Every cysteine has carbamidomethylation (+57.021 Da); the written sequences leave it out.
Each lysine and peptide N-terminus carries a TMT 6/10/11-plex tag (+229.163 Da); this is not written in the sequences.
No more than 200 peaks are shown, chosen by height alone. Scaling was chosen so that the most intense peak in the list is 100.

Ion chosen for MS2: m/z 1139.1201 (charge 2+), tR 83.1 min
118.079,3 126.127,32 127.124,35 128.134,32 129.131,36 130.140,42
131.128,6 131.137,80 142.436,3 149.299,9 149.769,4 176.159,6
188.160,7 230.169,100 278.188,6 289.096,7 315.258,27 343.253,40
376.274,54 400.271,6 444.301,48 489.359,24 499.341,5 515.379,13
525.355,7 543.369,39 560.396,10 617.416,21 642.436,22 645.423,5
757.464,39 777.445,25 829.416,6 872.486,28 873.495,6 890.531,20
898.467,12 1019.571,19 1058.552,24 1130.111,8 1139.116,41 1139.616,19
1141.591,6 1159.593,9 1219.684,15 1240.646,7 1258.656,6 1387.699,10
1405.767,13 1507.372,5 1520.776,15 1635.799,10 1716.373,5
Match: ITVVDDADTVELCGALK
Conf.: secure
Calculated mass: 2276.2339 Da | Mass error: -3.6 ppm | Share of listed intensity explained: 91% | Stretches of unproven order: A7-D8
Matched peaks: 126.127 [tag reporter], 127.124 [tag reporter], 128.134 [tag reporter], 129.131 [tag reporter], 130.140 [tag reporter], 131.137 [tag reporter], 230.169 [whole tag], 289.096 [int. CGA], 315.258 [a1], 343.253 [b1], 376.274 [y1], 444.301 [b2], 489.359 [y2], 515.379 [a3], 525.355 [b3-H2O], 543.369 [b3], 560.396 [y3], 617.416 [y4], 642.436 [b4], 757.464 [b5], 777.445 [y5], 872.486 [b6], 873.495 [b6 13C], 890.531 [y6], 1019.571 [y7], 1058.552 [b8], 1130.111 [parent-H2O^2+], 1139.116 [parent^2+], 1139.616 [parent^2+ 13C], 1141.591 [b9-H2O], 1159.593 [b9], 1219.684 [y9], 1240.646 [b10-H2O], 1258.656 [b10], 1387.699 [b11], 1520.776 [y12], 1635.799 [y13]

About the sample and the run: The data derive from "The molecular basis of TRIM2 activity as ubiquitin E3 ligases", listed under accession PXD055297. Species listed for the study: Homo sapiens and Mus musculus. The sample was digested using trypsin. The fragments were produced by HCD.